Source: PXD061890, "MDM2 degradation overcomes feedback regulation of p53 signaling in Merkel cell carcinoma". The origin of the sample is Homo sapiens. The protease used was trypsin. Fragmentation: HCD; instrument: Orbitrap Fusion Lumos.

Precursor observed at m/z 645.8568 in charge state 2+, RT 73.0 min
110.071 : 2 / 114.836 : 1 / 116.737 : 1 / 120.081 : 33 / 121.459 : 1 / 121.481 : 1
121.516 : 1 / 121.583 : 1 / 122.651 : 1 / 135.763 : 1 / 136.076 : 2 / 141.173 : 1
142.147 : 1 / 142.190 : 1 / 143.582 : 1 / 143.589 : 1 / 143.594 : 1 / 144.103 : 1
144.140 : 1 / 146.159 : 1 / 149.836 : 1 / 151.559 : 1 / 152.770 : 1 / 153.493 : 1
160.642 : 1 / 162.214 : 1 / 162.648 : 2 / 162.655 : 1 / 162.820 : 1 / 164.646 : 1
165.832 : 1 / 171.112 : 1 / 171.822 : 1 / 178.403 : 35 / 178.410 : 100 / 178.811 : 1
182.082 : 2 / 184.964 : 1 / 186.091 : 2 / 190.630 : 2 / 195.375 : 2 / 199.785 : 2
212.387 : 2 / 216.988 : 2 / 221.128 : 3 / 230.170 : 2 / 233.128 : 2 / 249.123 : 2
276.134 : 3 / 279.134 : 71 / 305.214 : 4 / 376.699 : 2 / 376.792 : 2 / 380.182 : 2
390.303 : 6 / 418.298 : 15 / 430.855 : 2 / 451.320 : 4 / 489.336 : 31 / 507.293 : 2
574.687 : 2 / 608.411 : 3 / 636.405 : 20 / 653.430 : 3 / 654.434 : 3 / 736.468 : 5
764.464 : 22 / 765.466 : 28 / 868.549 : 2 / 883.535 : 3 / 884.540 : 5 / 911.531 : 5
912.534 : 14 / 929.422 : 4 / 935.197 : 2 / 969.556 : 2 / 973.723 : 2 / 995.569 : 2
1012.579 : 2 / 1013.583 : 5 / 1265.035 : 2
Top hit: [TMTpro]-IAFQFTPY
Posterior probability: 99%
Modifications: a TMTpro tag on the N-terminus; Monoisotopic mass: 1289.6981 Da; Error: +0.8 ppm; Share of listed intensity explained: 46%; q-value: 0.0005; Species: Homo sapiens; Measured neutral mass: 1289.699 Da; Specificity: one end was not made by the enzyme
Annotated peaks: 120.081 = immonium F | 136.076 = immonium Y | 182.082 = y1 | 221.128 = internal-FT-CO | 249.123 = internal-FT | 276.134 = internal-FQ | 279.134 = y2 | 305.214 = intact tag | 380.182 = y3 | 390.303 = a1 | 418.298 = b1 | 489.336 = b2 | 608.411 = a3 | 636.405 = b3 | 736.468 = a4 | 764.464 = b4 | 883.535 = a5 | 911.531 = b5 | 1012.579 = b6